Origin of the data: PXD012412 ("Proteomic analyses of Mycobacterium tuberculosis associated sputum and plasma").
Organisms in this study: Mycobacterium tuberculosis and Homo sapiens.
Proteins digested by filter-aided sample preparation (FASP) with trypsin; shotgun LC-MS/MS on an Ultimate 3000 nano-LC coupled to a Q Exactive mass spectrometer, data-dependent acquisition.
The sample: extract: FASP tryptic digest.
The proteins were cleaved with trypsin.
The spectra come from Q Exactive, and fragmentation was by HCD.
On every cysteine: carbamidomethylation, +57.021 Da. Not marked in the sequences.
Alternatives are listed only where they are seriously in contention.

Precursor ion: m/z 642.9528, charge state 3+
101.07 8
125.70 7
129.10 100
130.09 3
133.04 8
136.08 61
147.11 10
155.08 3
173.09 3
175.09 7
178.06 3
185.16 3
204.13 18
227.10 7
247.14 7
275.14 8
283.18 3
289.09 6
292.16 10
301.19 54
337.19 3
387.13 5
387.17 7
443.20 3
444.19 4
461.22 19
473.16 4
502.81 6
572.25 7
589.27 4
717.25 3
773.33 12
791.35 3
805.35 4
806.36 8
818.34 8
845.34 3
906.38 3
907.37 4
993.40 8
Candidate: YKKPECQSDW(ox)QCPGK
Confidence: fairly high
Molecular formula: C82H123N23O27S2
Calculated monoisotopic mass: 1925.8400 Da
Matched intensity: 81%
Protein: Antileukoproteinase (SLPI, P03973)
Residues: 46-60
Organism: Homo sapiens
Order taken from the database: Y1-K2, K3-Q7
Peak identities: 101.07 -> immonium Q | 129.10 -> y1-18 | 130.09 -> y1-17 | 133.04 -> immonium C(cam) | 136.08 -> immonium Y | 147.11 -> y1 | 155.08 -> int(PG) | 204.13 -> y2 | 227.10 -> int(PE) | 275.14 -> b2-17 | 283.18 -> y3-18 | 289.09 -> int(CQ) | 292.16 -> b2 | 301.19 -> y3 | 387.13 -> int(PEC) | 443.20 -> y4-18 | 444.19 -> y4-17 | 461.22 -> y4 | 572.25 -> y5-17 | 589.27 -> y5 | 791.35 -> y6 | 818.34 -> y13^2 | 906.38 -> y7 | 993.40 -> y8